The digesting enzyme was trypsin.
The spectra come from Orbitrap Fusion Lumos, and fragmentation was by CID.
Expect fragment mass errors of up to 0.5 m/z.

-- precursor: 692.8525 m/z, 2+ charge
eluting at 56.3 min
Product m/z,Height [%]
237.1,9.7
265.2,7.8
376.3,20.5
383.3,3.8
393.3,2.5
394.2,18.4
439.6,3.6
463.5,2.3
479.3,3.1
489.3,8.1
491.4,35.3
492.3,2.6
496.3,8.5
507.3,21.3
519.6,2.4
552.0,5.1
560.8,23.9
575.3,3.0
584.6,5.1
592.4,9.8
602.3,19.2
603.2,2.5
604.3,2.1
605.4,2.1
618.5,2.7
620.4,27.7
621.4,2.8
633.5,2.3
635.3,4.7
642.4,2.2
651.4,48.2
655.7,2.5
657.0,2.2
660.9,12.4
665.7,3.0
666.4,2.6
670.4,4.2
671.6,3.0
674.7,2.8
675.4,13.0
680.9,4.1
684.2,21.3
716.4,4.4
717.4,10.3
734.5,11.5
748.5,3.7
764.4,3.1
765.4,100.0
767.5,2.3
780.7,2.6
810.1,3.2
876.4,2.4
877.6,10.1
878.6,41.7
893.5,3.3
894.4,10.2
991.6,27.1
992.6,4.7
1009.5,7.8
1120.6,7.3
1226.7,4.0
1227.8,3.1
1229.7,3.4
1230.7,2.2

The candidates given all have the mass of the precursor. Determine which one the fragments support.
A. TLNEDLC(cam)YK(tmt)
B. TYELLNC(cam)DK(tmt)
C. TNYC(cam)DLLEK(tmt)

(B)

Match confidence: firm, 99%
Matched peaks: 237.1 (a(2)); 265.2 (b(2)); 376.3 (y(1)); 383.3 (y(4)(2+)); 394.2 (b(3)); 479.3 (a(4)); 489.3 (b(4)-H2O); 491.4 (y(2)); 492.3 (y(2) isotope); 496.3 (y(6)(2+)); 507.3 (b(4)); 560.8 (y(7)(2+)); 592.4 (a(5)); 602.3 (b(5)-H2O); 603.2 (b(5)-H2O isotope); 620.4 (b(5)); 621.4 (b(5) isotope); 642.4 (y(8)(2+)); 651.4 (y(3)); 684.2 (prec-H2O(2+)); 716.4 (b(6)-H2O); 717.4 (b(6)-NH3); 734.5 (b(6)); 748.5 (y(4)-NH3); 765.4 (y(4)); 876.4 (b(7)-H2O); 878.6 (y(5)); 894.4 (b(7)); 991.6 (y(6)); 1009.5 (b(8)); 1120.6 (y(7))